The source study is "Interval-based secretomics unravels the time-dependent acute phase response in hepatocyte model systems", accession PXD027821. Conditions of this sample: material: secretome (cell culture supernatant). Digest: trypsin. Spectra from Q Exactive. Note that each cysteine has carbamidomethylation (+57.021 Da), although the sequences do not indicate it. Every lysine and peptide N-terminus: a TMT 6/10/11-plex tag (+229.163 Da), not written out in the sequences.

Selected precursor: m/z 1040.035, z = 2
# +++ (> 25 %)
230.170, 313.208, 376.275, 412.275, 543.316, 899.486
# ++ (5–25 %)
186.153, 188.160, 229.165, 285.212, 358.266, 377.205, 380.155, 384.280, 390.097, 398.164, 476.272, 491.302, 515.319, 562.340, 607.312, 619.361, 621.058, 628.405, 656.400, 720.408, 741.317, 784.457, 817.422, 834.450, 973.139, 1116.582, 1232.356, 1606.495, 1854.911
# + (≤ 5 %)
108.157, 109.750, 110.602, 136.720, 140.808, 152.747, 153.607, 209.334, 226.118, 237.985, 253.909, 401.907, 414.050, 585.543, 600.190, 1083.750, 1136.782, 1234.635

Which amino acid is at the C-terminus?
The residue is lysine (K).

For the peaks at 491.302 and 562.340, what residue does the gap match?
A gap of 71.038 fits alanine (A), residue mass 71.037.

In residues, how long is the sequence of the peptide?
A total of 15 residues.

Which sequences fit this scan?
1) M[Oxidation]VMIQDGPQNTGADK (confident)

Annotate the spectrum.
whole tag 230.170; y(1)-H2O 358.266; y(1) 376.275; b(1) 377.205; internal-QDGP 398.164; b(2)-CH4SO 412.275; b(2) 476.272; y(2) 491.302; b(3)-CH4SO 543.316; y(3) 562.340; b(3) 607.312; y(4) 619.361; b(4)-CH4SO 656.400; b(5)-CH4SO 784.457; y(6)-NH3 817.422; y(6) 834.450; b(6)-CH4SO 899.486; y(9) 1116.582

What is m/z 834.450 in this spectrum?
The m/z 834.450 peak is y(6), meaning the last 6 residues (NTGADK), charge 1+.

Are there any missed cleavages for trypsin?
Missed cleavages: none.

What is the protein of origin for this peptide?
Far upstream element-binding protein 1 (FUBP1, Q96AE4), residues 219 to 233.